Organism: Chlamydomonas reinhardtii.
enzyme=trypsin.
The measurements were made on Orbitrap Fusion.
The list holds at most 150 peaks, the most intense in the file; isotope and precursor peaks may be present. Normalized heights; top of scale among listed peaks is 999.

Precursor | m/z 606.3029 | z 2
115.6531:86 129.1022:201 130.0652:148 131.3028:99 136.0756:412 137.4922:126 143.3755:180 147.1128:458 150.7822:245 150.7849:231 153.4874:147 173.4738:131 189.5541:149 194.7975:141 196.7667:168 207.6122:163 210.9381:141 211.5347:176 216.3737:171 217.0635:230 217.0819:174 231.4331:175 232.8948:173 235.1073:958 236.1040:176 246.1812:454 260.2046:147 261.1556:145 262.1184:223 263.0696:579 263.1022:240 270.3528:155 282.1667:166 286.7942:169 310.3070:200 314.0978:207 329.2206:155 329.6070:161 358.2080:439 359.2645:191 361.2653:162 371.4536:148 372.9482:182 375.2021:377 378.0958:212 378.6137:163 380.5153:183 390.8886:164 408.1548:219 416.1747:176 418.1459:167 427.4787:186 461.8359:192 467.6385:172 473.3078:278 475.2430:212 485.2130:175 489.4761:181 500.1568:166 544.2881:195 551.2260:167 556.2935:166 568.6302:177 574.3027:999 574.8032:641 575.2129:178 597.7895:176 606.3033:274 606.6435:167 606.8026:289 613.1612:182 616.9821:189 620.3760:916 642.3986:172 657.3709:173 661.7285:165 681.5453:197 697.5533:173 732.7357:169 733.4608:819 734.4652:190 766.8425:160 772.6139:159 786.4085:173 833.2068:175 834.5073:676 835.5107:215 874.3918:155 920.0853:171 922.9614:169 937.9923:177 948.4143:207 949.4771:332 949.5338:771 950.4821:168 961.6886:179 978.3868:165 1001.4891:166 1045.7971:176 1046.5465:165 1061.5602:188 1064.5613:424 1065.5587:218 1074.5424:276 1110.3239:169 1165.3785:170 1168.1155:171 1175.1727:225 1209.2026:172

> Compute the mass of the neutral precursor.
1210.591 Da, the result of (m/z minus 1.00728) times 2.

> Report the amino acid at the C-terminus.
Lysine, K.

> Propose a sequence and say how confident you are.
M[Oxidation]DDTLFNLVK (confidence 0.99)

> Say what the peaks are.
y1 at 147.1128 | y2 at 246.1812 | y3 at 359.2645 | y4 at 473.3078 | y5 at 620.3760 | y6 at 733.4608 | y7 at 834.5073 | y8 at 949.5338 | y9 at 1064.5613 | b2 at 263.0696 | b3 at 378.0958 | y1-H2O at 129.1022 | y9-H2O at 1046.5465 | b3-CH4SO at 314.0978 | b8-H2O at 948.4143 | b9-CH4SO at 1001.4891 | prec-CH4SO++ at 574.3027 | prec-NH3++ at 597.7895 | prec++ at 606.3033 | int. LFN at 375.2021 | prec-CH4SO++ isotope at 574.8032 | prec++ isotope at 606.8026 | y6 isotope at 734.4652 | y7 isotope at 835.5107 | y9 isotope at 1065.5587

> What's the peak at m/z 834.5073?
The m/z 834.5073 peak is y7, meaning the last 7 residues (TLFNLVK), charge 1+.

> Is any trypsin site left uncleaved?
No missed sites.

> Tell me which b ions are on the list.
b2 and b3.

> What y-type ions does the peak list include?
y1, y2, y3, y4, y5, y6, y7, y8 and y9.